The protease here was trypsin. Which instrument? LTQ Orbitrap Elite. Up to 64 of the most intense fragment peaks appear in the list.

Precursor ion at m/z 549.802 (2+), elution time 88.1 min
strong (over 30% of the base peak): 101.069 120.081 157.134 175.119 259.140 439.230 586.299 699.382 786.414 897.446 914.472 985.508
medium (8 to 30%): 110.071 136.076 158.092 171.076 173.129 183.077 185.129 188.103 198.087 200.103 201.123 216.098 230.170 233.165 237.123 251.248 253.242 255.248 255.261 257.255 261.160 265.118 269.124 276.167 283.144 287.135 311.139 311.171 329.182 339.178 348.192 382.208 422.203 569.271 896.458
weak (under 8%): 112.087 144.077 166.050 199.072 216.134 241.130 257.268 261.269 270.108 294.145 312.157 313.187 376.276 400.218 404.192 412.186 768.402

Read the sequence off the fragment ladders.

Given a precursor m/z of 549.802 and a charge of 2+, the neutral mass equals 1097.589 Da.

y ions: C-terminus first, starting mass water plus a proton (19.018):
y1 175.119: +156.101 = R
y2 276.167: +101.048 = T
y3 439.230: +163.063 = Y
y4 586.299: +147.069 = F
y5 699.382: +113.083 = L/I
y6 786.414: +87.032 = S
y7 914.472: +128.058 = Q
y8 985.508: +71.036 = A
Subtracting the last y ion from MH+: 113.09 = L/I

Starting from a proton (1.007), the b series reads from the N-terminus:
b2 185.129: +184.122 = a gap that fits A + L/I (order open)
b3 313.187: +128.058 = Q
b4 400.218: +87.031 = S

Spectrum assigned to LAQSLFYTR (calc. 1097.587 Da). The masses do not tell L from I, so that choice is not read from the ladders.

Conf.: 0.99
Fragment ions: 112.087: immonium R-NH3; 120.081: immonium F; 136.076: immonium Y; 157.134: a2; 158.092: y1-NH3; 173.129: int(SL-CO); 175.119: y1; 185.129: b2; 188.103: int(QS-CO); 198.087: int(QS-H2O); 200.103: int(AQ); 201.123: int(SL); 216.098: int(QS); 233.165: int(LF-CO); 237.123: int(YT-CO); 259.140: y2-NH3; 261.160: int(LF); 265.118: int(YT); 269.124: int(AQS-H2O); 276.167: y2; 283.144: int(FY-CO); 287.135: int(AQS); 311.139: int(FY); 311.171: int(QSL-H2O); 313.187: b3; 329.182: int(QSL); 348.192: int(SLF); 382.208: b4-H2O; 400.218: b4; 412.186: int(FYT); 422.203: y3-NH3; 439.230: y3; 569.271: y4-NH3; 586.299: y4; 699.382: y5; 768.402: y6-H2O; 786.414: y6; 896.458: y7-H2O; 897.446: y7-NH3; 914.472: y7; 985.508: y8